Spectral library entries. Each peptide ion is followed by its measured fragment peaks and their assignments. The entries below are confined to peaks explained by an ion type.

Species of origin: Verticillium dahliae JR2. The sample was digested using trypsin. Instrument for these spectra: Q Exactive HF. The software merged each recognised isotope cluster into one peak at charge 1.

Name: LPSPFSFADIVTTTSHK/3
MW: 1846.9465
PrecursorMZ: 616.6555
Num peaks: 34
129.102 6 y1-H2O
157.098 8 internal PS-CO
183.150 9 a2
185.092 11 internal PS
201.124 9 internal VT
211.144 9 b2
217.135 10 internal PF-CO
229.118 5 internal DI
245.128 7 internal PF
266.160 7 y2-H2O
284.172 13 y2
298.175 5 b3
332.161 9 internal SPF
371.202 8 y3
421.171 5 internal SFAD
429.212 5 internal PSPF
472.250 15 y4
555.289 5 y5-H2O
573.299 29 y5
611.315 7 b6-H2O
629.327 7 b6
656.334 9 y6-H2O
674.347 100 y6
755.399 8 y7-H2O
773.414 39 y7
775.893 5 y14^2
776.402 11 b7
847.423 5 b8
886.495 7 y8
962.463 75 b9
1001.524 9 y9
1072.550 5 y10
1075.540 13 b10
1306.662 7 y12
Estimated confidence: near certain

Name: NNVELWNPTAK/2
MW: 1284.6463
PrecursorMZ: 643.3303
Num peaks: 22
102.055 15 immonium E
129.102 33 y1-H2O
130.087 12 y1-NH3
147.113 20 y1
159.091 14 immonium W
173.092 13 internal TA
201.124 12 y2-NH3
212.067 35 b2-NH3
218.150 10 y2
229.094 100 b2
229.118 13 internal VE
311.134 21 b3-NH3
328.162 39 b3
398.240 11 y4-H2O
416.251 72 y4
440.178 9 b4-NH3
457.205 11 b4
530.296 25 y5
716.374 40 y6
829.454 36 y7
958.502 56 y8
1057.568 18 y9
Estimated confidence: near certain